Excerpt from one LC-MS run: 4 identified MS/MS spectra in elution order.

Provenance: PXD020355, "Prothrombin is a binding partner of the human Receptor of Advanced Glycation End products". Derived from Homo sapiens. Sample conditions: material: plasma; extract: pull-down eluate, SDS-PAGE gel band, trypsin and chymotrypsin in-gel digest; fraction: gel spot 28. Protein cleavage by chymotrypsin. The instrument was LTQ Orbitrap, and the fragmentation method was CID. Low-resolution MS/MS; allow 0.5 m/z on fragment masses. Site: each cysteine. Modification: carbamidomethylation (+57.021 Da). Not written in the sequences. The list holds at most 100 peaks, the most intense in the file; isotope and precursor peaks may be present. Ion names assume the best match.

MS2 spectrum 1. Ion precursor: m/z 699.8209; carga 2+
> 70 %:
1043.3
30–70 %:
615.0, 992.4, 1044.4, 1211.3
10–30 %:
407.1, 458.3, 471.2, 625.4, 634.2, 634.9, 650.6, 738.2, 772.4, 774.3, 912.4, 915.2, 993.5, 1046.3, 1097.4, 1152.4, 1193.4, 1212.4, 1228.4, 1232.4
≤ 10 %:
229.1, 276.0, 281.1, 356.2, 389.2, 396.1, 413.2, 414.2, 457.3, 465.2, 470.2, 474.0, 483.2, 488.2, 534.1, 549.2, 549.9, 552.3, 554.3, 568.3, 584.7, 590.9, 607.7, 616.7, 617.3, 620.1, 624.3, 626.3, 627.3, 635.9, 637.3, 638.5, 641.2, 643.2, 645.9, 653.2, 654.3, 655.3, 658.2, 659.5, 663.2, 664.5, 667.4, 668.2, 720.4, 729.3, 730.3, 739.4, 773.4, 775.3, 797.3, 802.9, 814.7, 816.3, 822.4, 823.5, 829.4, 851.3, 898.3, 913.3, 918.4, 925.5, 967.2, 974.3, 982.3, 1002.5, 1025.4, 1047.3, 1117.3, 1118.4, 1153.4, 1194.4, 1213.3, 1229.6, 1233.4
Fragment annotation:
y2-H2O	229.1
b4	356.2
y3-H2O	389.2
y3	407.1
y11 2+	615.0
b7	625.4
b7 13C	626.3
y5	627.3
b12 2+	634.2
y12 2+	650.6
b8	772.4
b8 13C	773.4
y6	774.3
y6 13C	775.3
b9	829.4
b10	992.4
b10 13C	993.5
y9-H2O	1025.4
y9	1043.3
y9 13C	1044.4
b11	1152.4
y11	1228.4
y11 13C	1229.6
Match: VAGKPGDFGYCDL
Certainty: firm, 99%
Chemical formula: C62H91N15O20S
Calculated monoisotopic mass: 1397.6286 Da
Precursor error: -0.9 ppm
Bonds covered: 9 of 12
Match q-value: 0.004

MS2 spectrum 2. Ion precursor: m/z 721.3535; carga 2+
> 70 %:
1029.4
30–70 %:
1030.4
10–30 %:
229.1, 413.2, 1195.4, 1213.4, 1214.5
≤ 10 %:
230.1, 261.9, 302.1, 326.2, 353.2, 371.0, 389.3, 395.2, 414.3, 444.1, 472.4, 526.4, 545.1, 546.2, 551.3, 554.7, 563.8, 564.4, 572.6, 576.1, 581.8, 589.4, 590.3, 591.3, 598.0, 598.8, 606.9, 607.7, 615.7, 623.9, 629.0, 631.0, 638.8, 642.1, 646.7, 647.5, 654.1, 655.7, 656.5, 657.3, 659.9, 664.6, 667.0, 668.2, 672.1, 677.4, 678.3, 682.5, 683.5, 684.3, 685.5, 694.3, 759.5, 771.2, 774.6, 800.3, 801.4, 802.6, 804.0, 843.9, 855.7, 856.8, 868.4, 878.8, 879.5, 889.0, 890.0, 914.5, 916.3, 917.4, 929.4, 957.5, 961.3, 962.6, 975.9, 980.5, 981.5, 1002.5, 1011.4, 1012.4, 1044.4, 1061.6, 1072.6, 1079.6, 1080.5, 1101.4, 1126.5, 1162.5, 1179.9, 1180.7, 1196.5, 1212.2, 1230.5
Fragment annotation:
y2	229.1
y4-H2O	395.2
y4	413.2
y4 13C	414.3
y5	526.4
b5-NH3	546.2
b12 2+	655.7
b7	801.4
b7 13C	802.6
b8	916.3
b8 13C	917.4
y9	980.5
y9 13C	981.5
b9-H2O	1011.4
b9-H2O 13C	1012.4
b9	1029.4
b9 13C	1030.4
b10	1126.5
y11	1180.7
b11-H2O	1195.4
b11-H2O 13C	1196.5
b11	1213.4
b11 13C	1214.5
Match: TCTVTHTDLPSPL
Certainty: firm, 99%
Chemical formula: C61H100N16O22S
Calculated monoisotopic mass: 1440.6919 Da
Precursor error: +0.4 ppm
Bonds covered: 8 of 12
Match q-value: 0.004

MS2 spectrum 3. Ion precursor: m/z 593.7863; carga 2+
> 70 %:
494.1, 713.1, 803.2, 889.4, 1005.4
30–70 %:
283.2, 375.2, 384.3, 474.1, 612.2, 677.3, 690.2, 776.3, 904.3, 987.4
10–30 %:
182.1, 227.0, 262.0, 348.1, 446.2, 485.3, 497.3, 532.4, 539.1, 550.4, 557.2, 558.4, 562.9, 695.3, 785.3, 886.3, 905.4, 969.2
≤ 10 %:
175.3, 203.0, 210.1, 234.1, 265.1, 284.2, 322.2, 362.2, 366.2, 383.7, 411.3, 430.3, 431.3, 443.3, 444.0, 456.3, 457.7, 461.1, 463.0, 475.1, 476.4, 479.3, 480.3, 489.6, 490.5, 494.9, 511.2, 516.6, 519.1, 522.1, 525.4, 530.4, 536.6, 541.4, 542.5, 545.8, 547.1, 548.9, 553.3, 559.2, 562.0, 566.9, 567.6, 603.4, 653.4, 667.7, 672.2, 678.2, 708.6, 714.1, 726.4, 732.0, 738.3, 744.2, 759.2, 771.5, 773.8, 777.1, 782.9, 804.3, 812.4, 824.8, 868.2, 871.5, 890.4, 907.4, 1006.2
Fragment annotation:
y1	182.1
a2	234.1
b2	262.0
y2-H2O	265.1
y2	283.2
b3	375.2
y3	384.3
a4	446.2
b4	474.1
b4 13C	475.1
y4-H2O	479.3
y4	497.3
b5-H2O	557.2
y5	612.2
b6-H2O	672.2
b6	690.2
y6-H2O	695.3
y6	713.1
y6 13C	714.1
b7-H2O	785.3
b7	803.2
b7 13C	804.3
y7	812.4
b8-H2O	886.3
b8	904.3
b8 13C	905.4
y8-H2O	907.4
b9-H2O	987.4
b9	1005.4
b9 13C	1006.2
Match: TCLVTDLTTY
Certainty: firm, 99%
Chemical formula: C51H83N11O19S
Calculated monoisotopic mass: 1185.5587 Da
Precursor error: -0.6 ppm
Bonds covered: 8 of 9
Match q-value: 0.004

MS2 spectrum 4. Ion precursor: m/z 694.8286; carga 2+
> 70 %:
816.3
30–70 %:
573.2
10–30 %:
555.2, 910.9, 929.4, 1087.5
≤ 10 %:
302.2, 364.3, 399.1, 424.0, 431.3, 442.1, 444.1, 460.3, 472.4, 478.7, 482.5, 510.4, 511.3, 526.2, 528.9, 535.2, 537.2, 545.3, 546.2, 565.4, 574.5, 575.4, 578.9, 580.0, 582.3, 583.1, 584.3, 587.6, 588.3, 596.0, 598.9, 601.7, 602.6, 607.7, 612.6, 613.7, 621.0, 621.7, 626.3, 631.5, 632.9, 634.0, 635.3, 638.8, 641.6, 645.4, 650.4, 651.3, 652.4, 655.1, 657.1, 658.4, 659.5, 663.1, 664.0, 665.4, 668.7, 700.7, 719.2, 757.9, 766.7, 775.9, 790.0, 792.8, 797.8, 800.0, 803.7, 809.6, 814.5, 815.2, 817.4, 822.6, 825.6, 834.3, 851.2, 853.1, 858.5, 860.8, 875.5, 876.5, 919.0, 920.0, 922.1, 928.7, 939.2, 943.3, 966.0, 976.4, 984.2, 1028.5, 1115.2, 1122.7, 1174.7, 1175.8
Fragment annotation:
y2	302.2
y3	431.3
b5-H2O	442.1
b5	460.3
b6-H2O	555.2
b6	573.2
y6	719.2
y7	816.3
y7 13C	817.4
y8	929.4
y9	1028.5
b11	1087.5
Match: SVSSVLPGCAEPW
Certainty: firm, 99%
Chemical formula: C61H93N15O20S
Calculated monoisotopic mass: 1387.6442 Da
Precursor error: -1.1 ppm
Bonds covered: 6 of 12
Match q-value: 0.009